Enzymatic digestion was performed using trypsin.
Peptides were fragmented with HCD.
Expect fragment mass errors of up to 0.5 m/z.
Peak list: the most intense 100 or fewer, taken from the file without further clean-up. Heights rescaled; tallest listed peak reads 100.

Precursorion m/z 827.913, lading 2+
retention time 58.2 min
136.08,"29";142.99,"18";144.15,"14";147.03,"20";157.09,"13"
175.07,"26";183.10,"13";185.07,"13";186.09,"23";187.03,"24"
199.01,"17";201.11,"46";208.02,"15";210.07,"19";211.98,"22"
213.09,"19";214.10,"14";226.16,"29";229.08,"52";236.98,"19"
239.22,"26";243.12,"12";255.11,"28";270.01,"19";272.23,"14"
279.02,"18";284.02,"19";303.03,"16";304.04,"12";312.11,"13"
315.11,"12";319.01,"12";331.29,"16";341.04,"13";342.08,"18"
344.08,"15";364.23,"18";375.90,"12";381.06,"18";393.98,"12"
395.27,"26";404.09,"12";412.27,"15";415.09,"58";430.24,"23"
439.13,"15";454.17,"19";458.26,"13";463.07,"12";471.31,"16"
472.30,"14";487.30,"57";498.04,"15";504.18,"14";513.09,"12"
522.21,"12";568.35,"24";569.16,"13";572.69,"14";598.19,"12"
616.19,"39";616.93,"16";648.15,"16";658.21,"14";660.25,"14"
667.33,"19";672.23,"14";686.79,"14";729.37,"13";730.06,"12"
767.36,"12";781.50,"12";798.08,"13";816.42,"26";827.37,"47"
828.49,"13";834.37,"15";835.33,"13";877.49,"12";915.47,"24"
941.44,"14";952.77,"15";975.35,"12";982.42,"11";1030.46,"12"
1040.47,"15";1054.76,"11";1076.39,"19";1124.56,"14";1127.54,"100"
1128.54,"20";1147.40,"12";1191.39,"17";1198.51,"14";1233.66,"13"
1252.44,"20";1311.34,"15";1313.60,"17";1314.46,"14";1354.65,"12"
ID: LDIDAPDVSIEGPEGK (0.99)
Backbone bonds with an ion: 12 of 15
Stretches of unproven order: L1-D2, P13-G15
Peak annotations: 147.03 y1, 430.24 y4, 487.30 y5, 616.19 y6, 729.37 y7, 816.42 y8, 915.47 y9, 458.26 y9 2+, 1030.46 y10, 1127.54 y11, 1198.51 y12, 1313.60 y13, 229.08 b2, 342.08 b3, 186.09 y2-H2O, 315.11 y3-H2O, 439.13 b4-H2O, 201.11 a2, 1128.54 y11 isotope, 1314.46 y13 isotope